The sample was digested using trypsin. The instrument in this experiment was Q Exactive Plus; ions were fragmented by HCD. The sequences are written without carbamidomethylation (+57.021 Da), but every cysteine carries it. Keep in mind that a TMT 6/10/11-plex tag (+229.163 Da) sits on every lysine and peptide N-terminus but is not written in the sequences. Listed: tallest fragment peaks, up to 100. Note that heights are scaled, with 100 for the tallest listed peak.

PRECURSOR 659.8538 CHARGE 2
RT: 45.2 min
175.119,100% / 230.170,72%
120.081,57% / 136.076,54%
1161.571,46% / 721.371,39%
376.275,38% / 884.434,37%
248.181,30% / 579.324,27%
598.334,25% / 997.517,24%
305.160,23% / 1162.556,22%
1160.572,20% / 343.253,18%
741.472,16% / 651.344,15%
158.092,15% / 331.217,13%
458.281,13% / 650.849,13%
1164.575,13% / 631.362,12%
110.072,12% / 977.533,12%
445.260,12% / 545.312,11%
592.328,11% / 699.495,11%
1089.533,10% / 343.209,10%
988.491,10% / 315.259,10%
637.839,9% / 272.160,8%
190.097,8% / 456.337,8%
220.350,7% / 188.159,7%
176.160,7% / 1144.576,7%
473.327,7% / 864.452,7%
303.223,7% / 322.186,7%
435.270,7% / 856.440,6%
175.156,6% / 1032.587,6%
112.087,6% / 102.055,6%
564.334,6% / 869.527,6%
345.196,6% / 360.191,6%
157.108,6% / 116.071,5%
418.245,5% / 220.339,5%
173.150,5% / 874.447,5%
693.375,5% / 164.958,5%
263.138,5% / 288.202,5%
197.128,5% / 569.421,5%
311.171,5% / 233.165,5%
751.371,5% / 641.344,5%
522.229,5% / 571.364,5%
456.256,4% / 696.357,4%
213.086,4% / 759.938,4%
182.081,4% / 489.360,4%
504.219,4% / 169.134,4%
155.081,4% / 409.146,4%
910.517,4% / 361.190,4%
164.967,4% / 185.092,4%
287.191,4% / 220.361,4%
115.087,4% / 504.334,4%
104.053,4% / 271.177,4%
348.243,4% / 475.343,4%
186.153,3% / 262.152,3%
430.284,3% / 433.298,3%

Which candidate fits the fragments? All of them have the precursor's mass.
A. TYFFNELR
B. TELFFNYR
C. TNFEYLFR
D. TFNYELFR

C

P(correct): 99%
Peaks accounted for: {"102.055": "E immonium", "112.087": "R-NH3 immonium", "120.081": "F immonium", "136.076": "Y immonium", "157.108": "y(1)-H2O", "158.092": "y(1)-NH3", "175.119": "y(1)", "230.170": "cleaved tag", "303.223": "a(1)", "305.160": "y(2)-NH3", "322.186": "y(2)", "331.217": "b(1)", "418.245": "y(3)-NH3", "435.270": "y(3)", "445.260": "b(2)", "564.334": "a(3)", "592.328": "b(3)", "598.334": "y(4)", "650.849": "parent-H2O^2+", "651.344": "parent-NH3^2+", "693.375": "a(4)", "721.371": "b(4)", "856.440": "y(6)-H2O", "874.447": "y(6)", "884.434": "b(5)", "988.491": "y(7)", "997.517": "b(6)", "1144.576": "b(7)"}